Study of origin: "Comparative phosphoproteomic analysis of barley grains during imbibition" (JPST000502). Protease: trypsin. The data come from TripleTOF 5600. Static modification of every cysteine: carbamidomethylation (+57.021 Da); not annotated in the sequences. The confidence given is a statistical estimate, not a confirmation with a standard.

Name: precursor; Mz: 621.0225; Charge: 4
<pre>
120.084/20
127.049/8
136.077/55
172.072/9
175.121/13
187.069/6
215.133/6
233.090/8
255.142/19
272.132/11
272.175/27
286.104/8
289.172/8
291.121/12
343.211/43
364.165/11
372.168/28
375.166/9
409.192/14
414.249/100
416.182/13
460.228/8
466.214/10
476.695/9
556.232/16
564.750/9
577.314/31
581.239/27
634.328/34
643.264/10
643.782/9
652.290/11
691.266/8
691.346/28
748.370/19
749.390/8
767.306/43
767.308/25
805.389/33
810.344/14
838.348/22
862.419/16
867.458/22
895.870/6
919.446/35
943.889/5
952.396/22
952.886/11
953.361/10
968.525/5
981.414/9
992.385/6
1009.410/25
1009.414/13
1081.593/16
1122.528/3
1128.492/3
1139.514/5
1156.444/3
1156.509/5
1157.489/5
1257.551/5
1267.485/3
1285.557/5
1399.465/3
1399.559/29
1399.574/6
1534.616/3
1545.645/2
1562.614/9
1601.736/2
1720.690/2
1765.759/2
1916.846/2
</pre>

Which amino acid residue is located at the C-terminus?
Arginine [R].

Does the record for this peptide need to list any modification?
Modifications to report: none.

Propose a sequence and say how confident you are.
RDHGDADANGFEGGYGGGGGGYAAPR
Estimated probability: 99%
Other contenders: none found

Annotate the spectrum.
136.077  immonium Y
172.072  int. NG
175.121  y1
255.142  y2-NH3
272.132  b2
272.175  y2
291.121  b5^2
343.211  y3
409.192  b3
414.249  y4
460.228  y11^2
466.214  b4
476.695  b9^2
577.314  y5
581.239  b5
634.328  y6
643.264  b12^2
652.290  b6
691.266  b14-H2O^2
691.346  y7
748.370  y8
767.306  b7
805.389  y9
838.348  b8
862.419  y10
895.870  b19^2
919.446  y11
943.889  b21-H2O^2
952.396  b9
952.886  b21^2
981.414  a10
992.385  b10-NH3
1009.410  b10
1139.514  y13
1267.485  b12-H2O
1399.559  b14
1562.614  b15

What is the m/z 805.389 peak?
At m/z 805.389 the ion is y9, which denotes the last 9 residues (GGGGYAAPR), charge 1+.